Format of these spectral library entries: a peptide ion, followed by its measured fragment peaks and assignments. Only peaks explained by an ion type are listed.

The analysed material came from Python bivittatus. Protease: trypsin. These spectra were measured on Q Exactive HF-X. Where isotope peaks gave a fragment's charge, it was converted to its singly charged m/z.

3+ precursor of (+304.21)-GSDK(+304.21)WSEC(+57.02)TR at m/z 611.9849
<pre>
112.087  0.024 = R-NH3 immonium
158.092  0.038 = y1-NH3
159.092  0.036 = W immonium
175.119  0.167 = y1
259.140  0.031 = y2-NH3
276.166  0.027 = y2
305.214  0.043 = whole tag
362.236  0.024 = b1
419.171  0.030 = y3-NH3
436.197  0.121 = y3
564.295  0.131 = b3
565.241  0.027 = y4
652.272  0.072 = y5
838.351  0.072 = y6
996.597  0.086 = b4
1154.681  0.033 = a5
1182.675  0.057 = b5
1251.696  0.021 = b6-H2O
1270.652  0.203 = y7
1370.755  0.028 = a7
1398.750  0.089 = b7
1833.940  1.000 = prec
</pre>
Probability: 99%

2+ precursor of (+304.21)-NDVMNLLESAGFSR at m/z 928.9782
<pre>
120.081  0.056 = F immonium
158.092  0.018 = y1-NH3
175.119  0.066 = y1
245.125  0.019 = y2-NH3
305.214  0.060 = whole tag
419.257  0.037 = b1
466.241  0.015 = y4
534.285  0.136 = b2
537.278  0.019 = y5
605.359  0.010 = a3
624.309  0.119 = y6
633.353  0.053 = b3
753.352  0.027 = y7
764.393  0.036 = b4
866.440  0.032 = y8
878.435  0.072 = b5
963.525  0.014 = a6
979.521  0.026 = y9
991.520  0.052 = b6
1093.562  0.051 = y10
1104.605  0.020 = b7
1224.604  0.074 = y11
1233.646  0.028 = b8
1323.673  0.196 = y12
1438.698  0.055 = y13
1856.948  1.000 = prec
</pre>
Probability: 99%